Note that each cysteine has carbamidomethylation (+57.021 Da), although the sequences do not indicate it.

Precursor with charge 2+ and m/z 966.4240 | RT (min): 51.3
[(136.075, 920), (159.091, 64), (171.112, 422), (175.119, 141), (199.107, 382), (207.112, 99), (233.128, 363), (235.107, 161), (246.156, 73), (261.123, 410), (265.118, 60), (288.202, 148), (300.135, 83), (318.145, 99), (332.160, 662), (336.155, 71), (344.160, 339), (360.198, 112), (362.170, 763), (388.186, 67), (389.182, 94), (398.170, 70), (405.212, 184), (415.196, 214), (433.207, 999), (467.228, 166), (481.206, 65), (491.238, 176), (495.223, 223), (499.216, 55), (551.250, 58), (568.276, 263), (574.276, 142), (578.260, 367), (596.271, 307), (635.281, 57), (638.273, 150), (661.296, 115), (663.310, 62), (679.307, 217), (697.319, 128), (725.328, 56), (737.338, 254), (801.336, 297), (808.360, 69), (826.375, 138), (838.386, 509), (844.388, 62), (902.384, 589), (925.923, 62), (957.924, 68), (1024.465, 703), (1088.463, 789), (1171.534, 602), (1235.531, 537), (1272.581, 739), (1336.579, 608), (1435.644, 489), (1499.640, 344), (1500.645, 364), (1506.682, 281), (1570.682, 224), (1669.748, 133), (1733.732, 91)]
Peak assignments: 175.119 is y1; 246.156 is y2; 360.198 is y3; 491.238 is y4; 638.273 is y5; 801.336 is y6; 902.384 is y7; 1088.463 is y8; 1235.531 is y9; 1336.579 is y10; 1499.640 is y11; 1570.682 is y12; 1733.732 is y13; 199.107 is b2; 362.170 is b3; 433.207 is b4; 596.271 is b5; 697.319 is b6; 844.388 is b7; 574.276 is y5-CH4SO; 737.338 is y6-CH4SO; 838.386 is y7-CH4SO; 1024.465 is y8-CH4SO; 1171.534 is y9-CH4SO; 1272.581 is y10-CH4SO; 1435.644 is y11-CH4SO; 1506.682 is y12-CH4SO; 1669.748 is y13-CH4SO; 344.160 is b3-H2O; 415.196 is b4-H2O; 578.260 is b5-H2O; 679.307 is b6-H2O; 826.375 is b7-H2O; 171.112 is a2; 405.212 is a4; 568.276 is a5; 207.112 is int. YA-CO; 233.128 is int. PY-CO; 235.107 is int. YA; 261.123 is int. PY; 265.118 is int. YT; 318.145 is int. AYT-H2O; 332.160 is int. PYA; 336.155 is int. AYT; 398.170 is int. YAY; 495.223 is int. PYAY; 499.216 is int. YAYT; 136.075 is Imm-Y; 159.091 is Imm-W; 1500.645 is y11 iso1
Peptide: TPYAYTFWTYM[+15.9949]MNAR
Confidence in the match: 0.95
PTMs: oxidation on M11
Chemical formula: C90H122N20O24S2
Mass error: -2.5 ppm
Protein: DNA repair nuclease/redox regulator APEX1 (APEX1, P27695)
Location: 260-274
Precursor neutral mass: 1930.833 Da
Residues the ladder does not order: T1-P2

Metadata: Sample: Homo sapiens. Fragmented using HCD.